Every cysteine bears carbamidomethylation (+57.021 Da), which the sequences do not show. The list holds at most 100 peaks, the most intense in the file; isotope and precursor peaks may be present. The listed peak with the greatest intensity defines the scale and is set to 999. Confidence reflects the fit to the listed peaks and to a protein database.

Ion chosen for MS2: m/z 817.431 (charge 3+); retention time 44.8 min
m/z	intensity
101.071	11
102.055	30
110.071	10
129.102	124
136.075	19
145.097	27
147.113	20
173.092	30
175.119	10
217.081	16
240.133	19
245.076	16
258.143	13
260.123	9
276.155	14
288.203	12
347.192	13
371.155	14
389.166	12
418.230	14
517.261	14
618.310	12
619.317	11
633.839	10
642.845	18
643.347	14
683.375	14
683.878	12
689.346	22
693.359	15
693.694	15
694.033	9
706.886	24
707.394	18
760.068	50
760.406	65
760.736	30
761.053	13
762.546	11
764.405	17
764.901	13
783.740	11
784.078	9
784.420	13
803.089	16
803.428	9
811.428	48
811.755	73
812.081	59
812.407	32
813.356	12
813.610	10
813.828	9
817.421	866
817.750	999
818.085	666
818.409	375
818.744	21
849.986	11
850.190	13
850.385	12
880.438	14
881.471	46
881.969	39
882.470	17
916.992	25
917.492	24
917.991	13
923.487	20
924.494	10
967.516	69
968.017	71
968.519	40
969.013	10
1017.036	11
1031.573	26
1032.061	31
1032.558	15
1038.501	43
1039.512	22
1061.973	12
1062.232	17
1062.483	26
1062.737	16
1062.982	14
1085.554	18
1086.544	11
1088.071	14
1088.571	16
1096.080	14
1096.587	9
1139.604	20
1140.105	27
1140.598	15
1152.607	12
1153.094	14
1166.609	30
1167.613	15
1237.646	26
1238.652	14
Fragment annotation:
129.10,y1-H2O
811.76,p-H2O^3+i
968.02,y18^2+i
967.52,y18^2
760.41,y21^3+i
760.07,y21^3
811.43,p-H2O^3
881.47,y16^2
1038.50,y9
968.52,y18^2+2i
881.97,y16^2+i
760.74,y21^3+2i
173.09,b2
102.06,imm. E
1166.61,y10
1140.11,y21^2+i
145.10,a2
1237.65,y11
1031.57,y19^2
916.99,y17^2
706.89,b14^2
917.49,y17^2+i
1039.51,y9+i
689.35,b7
923.49,y8
1139.60,y21^2
147.11,y1
136.08,imm. Y
642.85,b13^2
707.39,b14^2+i
1085.55,b11
882.47,y16^2+2i
764.41,b15^2
1088.57,b21^2+i
217.08,internal-SE
1140.60,y21^2+2i
1167.61,y10+i
643.35,b13^2+i
276.16,y2
418.23,y4
1096.08,y20^2
517.26,b5
1088.07,b21^2
1238.65,y11+i
371.16,b4-H2O
683.38,y12^2
258.14,y2-H2O
764.90,b15^2+i
917.99,y17^2+2i
347.19,y3
618.31,b6
683.88,y12^2+i
1152.61,b22^2
389.17,b4
101.07,imm. Q
1017.04,b19^2
633.84,b13-H2O^2
924.49,y8+i
969.01,y18^2+3i
1096.59,y20^2+i
260.12,b3
Possible identities:
1. TASEKTAPVAEKAKDYTLQAAEK [99%]
Mods: none
Formula: C106H176N28O38
Calculated monoisotopic mass: 2449.2700 Da
Share of listed intensity explained: 31%
Bonds covered: 15 of 22
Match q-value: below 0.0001
Order taken from the database: T1-A2, P8-E11, Y16-Q19

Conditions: Bead-beating lysis in 5% SDS, S-Trap digestion with trypsin, 1 µg peptides on 75 cm PepMap C18 nanoLC, 140 min gradient, Orbitrap Exploris 480 DDA top-15. Experimental condition: material: tempeh; extract: SDS lysate, S-Trap tryptic peptides. The proteins had been digested by trypsin. Spectra were recorded on Orbitrap Exploris 480 using HCD fragmentation.